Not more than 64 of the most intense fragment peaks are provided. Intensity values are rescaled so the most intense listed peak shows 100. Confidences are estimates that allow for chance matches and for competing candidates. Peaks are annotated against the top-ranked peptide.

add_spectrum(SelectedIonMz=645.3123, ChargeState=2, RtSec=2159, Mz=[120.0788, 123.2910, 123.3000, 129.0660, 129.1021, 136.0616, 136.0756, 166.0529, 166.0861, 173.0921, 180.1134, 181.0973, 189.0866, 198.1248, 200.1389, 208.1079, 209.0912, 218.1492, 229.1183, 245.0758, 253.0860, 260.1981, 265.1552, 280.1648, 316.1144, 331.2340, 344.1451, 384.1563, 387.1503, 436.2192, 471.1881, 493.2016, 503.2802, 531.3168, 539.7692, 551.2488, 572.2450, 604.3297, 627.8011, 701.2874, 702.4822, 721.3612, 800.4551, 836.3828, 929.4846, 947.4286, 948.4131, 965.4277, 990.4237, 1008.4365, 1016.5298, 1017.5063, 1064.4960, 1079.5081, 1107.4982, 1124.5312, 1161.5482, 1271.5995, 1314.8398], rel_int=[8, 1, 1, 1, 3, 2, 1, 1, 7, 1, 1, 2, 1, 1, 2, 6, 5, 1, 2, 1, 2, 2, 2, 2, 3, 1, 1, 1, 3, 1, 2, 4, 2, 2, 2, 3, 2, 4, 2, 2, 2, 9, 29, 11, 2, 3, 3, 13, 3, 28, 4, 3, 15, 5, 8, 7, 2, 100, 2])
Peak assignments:
* 166.0861 = y1+ +F
* 265.1552 = y2+ +V
* 436.2192 = y4+ +GN
* 721.3612 = y6+ +ER
* 836.3828 = y7+ +D
* 965.4277 = y8+ +E
* 1064.4960 = y9+ +V
* 1161.5482 = y10+ +P
* 1124.5312 = b10+
* 947.4286 = y8-H2O+
* 948.4131 = y8-NH3+
* 208.1079 = b2-H2O+
* 209.0912 = b2-NH3+
* 551.2488 = b5-H2O+
* 1008.4365 = b9-NH3+
* 1107.4982 = b10-NH3+
* 198.1248 = a2+
* 344.1451 = internal VED
* 120.0788 = imm(F)
Proposed peptides:
1) QPVEDERGNVF | secure, 99%
Modified residues: none
Chemical formula: C55H84N16O20
Calculated monoisotopic mass: 1288.6048 Da
Precursor error: +4.1 ppm
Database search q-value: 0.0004
Protein: Asparagine synthetase domain-containing protein 1 (ASNSD1, Q9NWL6)
Measured neutral mass: 1288.610 Da
Order not fixed by the main ion series: E6-R7, G8-N9

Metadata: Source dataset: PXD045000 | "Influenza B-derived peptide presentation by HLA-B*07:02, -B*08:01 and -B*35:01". Biological source: Homo sapiens. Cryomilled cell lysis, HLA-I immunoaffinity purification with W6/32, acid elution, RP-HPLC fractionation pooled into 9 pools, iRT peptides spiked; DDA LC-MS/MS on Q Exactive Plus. The sample: strain: C1R.B*35:01; material: B-lymphoblastoid cells; genotype: transfected with HLA-B*35:01; treatment: uninfected; extract: HLA class I peptides immunopurified with W6/32 antibody; fraction: pool 4. Digestion protocol: none (no protease).